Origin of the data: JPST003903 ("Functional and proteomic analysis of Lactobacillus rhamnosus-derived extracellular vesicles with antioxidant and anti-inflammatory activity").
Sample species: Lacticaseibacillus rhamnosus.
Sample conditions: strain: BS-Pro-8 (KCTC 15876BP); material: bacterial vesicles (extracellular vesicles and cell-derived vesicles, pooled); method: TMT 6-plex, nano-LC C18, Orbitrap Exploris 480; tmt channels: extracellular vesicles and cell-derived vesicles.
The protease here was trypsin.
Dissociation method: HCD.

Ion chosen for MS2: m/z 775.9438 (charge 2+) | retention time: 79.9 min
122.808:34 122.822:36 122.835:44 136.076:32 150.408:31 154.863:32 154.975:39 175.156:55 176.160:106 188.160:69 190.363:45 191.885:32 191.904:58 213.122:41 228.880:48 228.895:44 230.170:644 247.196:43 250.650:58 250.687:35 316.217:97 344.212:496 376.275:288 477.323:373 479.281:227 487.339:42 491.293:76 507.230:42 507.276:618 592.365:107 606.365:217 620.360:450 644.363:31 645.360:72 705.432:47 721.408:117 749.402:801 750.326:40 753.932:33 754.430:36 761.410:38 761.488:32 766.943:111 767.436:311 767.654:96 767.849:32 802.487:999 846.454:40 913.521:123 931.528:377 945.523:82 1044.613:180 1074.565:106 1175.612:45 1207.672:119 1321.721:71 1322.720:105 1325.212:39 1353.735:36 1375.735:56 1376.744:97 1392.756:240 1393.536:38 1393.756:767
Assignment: [TMT6plex]-NYIEPVETK[TMT6plex] (prob. 0.99)
Modifications: a TMT 6/10/11-plex tag on the N-terminus and a TMT 6/10/11-plex tag on K9; Precursor error: -1.7 ppm; Intensity explained: 71%; Bond coverage: 8 of 8; Precursor neutral mass: 1549.873 Da
Annotation: y1 376.275, y2 477.323, y3 606.365, y4 705.432, y5 802.487, y6 931.528, y7 1044.613, y8 1207.672, b1 344.212, b2 507.276, b3 620.360, b4 749.402, b5 846.454, b6 945.523, b7 1074.565, b8 1175.612, y6-H2O 913.521, a1 316.217, a2 479.281, a3 592.365, a4 721.408, precursor-H2O^2 766.943, precursor-NH3^2 767.436, imm. Y 136.076, intact tag 230.170